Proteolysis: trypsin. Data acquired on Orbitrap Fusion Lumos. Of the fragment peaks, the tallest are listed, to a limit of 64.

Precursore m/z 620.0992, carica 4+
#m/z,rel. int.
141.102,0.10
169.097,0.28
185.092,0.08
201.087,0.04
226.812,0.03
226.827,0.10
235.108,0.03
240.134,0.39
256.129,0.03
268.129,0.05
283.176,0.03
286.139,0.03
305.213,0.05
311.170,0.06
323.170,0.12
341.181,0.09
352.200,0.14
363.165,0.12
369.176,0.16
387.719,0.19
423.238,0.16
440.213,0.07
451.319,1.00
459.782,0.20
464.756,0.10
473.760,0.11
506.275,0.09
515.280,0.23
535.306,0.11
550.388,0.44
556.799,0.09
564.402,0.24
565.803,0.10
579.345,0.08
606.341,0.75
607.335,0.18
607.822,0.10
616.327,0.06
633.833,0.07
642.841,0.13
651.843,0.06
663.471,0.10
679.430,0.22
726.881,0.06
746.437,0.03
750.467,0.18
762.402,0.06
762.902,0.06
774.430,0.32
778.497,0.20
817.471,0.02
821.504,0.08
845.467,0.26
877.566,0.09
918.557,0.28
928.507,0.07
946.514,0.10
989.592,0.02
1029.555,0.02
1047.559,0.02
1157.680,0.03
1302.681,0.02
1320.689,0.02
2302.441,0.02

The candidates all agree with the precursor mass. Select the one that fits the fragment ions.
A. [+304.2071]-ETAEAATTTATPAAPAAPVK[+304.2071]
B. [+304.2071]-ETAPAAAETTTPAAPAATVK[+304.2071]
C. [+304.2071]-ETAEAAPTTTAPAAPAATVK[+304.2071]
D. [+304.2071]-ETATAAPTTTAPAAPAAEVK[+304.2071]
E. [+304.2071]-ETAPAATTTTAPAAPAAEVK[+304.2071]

The answer is E.

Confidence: 99%
Fragment annotation:
| m/z | ion |
|---|---|
| 141.102 | AP-CO internal |
| 169.097 | AP internal |
| 201.087 | AE internal |
| 240.134 | APA internal |
| 305.213 | intact tag |
| 311.170 | APAA internal |
| 341.181 | TAPA internal |
| 369.176 | PAAE internal |
| 451.319 | y1+ |
| 459.782 | y6++ |
| 535.306 | b2+ |
| 550.388 | y2+ |
| 579.345 | y9++ |
| 606.341 | b3+ |
| 679.430 | y3+ |
| 746.437 | a5+ |
| 750.467 | y4+ |
| 774.430 | b5+ |
| 817.471 | a6+ |
| 821.504 | y5+ |
| 845.467 | b6+ |
| 918.557 | y6+ |
| 928.507 | b7-H2O+ |
| 946.514 | b7+ |
| 989.592 | y7+ |
| 1029.555 | b8-H2O+ |
| 1047.559 | b8+ |
| 1157.680 | y9+ |
| 1302.681 | b11-H2O+ |
| 1320.689 | b11+ |